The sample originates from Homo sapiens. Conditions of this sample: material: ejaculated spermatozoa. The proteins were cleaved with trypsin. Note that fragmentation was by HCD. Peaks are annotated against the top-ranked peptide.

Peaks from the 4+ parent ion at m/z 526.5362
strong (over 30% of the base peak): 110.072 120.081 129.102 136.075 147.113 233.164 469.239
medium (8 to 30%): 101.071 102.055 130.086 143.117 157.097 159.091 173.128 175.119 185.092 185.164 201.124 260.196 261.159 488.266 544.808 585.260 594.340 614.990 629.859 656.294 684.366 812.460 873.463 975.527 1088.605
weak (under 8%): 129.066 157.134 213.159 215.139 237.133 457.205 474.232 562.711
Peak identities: 147.113 [y1], 260.196 [y2], 684.366 [y6], 812.460 [y7], 975.527 [y8], 488.266 [y8++], 1088.605 [y9], 544.808 [y9++], 594.340 [y10++], 629.859 [y11++], 873.463 [y16++], 614.990 [y17+++], 261.159 [b2], 129.102 [y1-H2O], 130.086 [y1-NH3], 233.164 [a2], 157.097 [int PS-CO], 185.092 [int PS], 185.164 [int VL-CO], 213.159 [int VL], 215.139 [int TL], 457.205 [int PSGSQ], 585.260 [int PSGSQQ], 101.071 [Imm-Q], 102.055 [Imm-E], 110.072 [Imm-H], 120.081 [Imm-F], 136.075 [Imm-Y]
Assignment: LFPSGSQQAVLYKGEHTLK
Conf.: very high, 99%
Modifications: none | Matched intensity: 83% | Backbone bonds with an ion: 10 of 18 | Protein: Protein disulfide-isomerase-like protein of the testis (PDILT, Q8N807) | Taxon: Homo sapiens | Residues the ladder does not order: L1-F2, S4-Q8, G14-T17